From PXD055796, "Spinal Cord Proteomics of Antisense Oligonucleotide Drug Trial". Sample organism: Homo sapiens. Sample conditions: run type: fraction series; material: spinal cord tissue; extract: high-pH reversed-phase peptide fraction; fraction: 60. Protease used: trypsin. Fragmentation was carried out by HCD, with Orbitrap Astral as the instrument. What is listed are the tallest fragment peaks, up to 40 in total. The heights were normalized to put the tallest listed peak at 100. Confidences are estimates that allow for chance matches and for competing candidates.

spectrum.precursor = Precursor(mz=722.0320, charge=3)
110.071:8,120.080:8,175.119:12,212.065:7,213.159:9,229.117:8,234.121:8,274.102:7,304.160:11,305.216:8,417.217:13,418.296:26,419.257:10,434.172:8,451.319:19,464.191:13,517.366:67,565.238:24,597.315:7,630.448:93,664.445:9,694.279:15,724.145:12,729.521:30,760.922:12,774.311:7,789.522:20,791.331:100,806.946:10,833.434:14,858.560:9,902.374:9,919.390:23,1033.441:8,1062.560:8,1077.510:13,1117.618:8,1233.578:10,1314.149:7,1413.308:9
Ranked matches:
1. [TMTpro]-LVIVESADNQPETC[Carbamidomethyl]ER | 0.99
Elemental formula: C84[13C]7H151N23[15N]2O33S | Monoisotopic mass: 2163.0802 Da | Precursor mass error: -2.8 ppm | Intensity explained: 69% | Backbone bonds with an ion: 13 of 15 | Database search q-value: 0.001 | Species: Homo sapiens | Measured neutral mass: 2163.074 Da | Residues whose order the peaks leave open: S6-D8
Peak assignments: 175.119 (y1), 213.159 (int(VI)), 229.117 (int(VE)), 274.102 (int(SAD)), 304.160 (y2), 305.216 (tag ion), 418.296 (b1), 464.191 (y3), 517.366 (b2), 565.238 (y4), 630.448 (b3), 694.279 (y5), 729.521 (b4), 774.311 (y6-NH3), 791.331 (y6), 858.560 (b5), 902.374 (y7-NH3), 919.390 (y7), 1033.441 (y8)